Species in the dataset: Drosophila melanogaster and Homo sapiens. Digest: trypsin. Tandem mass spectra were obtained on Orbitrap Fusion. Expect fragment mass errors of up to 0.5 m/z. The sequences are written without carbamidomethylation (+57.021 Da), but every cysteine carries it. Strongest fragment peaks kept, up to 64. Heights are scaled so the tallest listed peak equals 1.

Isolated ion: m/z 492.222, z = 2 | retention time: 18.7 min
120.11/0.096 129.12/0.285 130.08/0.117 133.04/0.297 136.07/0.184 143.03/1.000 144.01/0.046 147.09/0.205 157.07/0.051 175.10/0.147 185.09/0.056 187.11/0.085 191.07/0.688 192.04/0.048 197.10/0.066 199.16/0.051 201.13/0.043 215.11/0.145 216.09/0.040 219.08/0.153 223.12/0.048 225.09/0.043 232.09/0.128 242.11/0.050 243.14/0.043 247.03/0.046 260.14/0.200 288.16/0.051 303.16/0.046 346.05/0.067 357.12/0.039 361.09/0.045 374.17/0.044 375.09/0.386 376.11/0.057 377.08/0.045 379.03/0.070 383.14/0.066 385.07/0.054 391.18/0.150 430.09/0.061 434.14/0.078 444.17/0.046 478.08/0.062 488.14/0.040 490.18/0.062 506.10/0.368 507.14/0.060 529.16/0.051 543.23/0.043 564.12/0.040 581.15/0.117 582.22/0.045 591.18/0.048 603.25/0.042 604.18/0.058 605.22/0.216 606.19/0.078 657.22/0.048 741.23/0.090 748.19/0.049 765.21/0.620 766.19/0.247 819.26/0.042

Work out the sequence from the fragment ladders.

The precursor at m/z 492.222, charge 2+, has a neutral mass of 982.429 Da.

The y series goes from the C-terminus, and its starting value is water plus a proton (19.018):
y1 147.09: +128.07 = K/Q
y2 260.14: +113.05 = L/I
y3 391.18: +131.04 = M
y4 506.10: +114.92 = D
y5 605.22: +99.12 = V
y6 765.21: +159.99 = C(+57.02)
From the last y ion up to MH+: 218.23 = a gap that may be A + F, or A + M(+15.99), or M + S (this step gives no order)

The b series goes from the N-terminus, and its starting value is a proton (1.007):
b2 219.08: +218.07 = a gap that may be A + F, or A + M(+15.99), or M + S (this step gives no order)
b3 379.03: +159.95 = C(+57.02)
b4 478.08: +99.05 = V

Reading, N- to C-terminus: [218.07]CVDML(K/Q) (unresolved stretches are given as masses). I and L are not distinguished.

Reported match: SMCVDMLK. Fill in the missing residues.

218.07: SM, 218.073 by calculation
The whole peptide comes to 982.429 Da, against 982.429 measured.

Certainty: 0.99
Fragment matches: {"y1-H2O": 129.12, "y1": 147.09, "a2": 191.07, "b2": 219.08, "y2-H2O": 242.11, "y2": 260.14, "b3-H2O": 361.09, "b3": 379.03, "y6 2+": 383.14, "y3": 391.18, "b4": 478.08, "y4-H2O": 488.14, "y4": 506.10, "y4 iso1": 507.14, "y5": 605.22, "y5 iso1": 606.19, "y6": 765.21, "y6 iso1": 766.19, "b7-H2O": 819.26}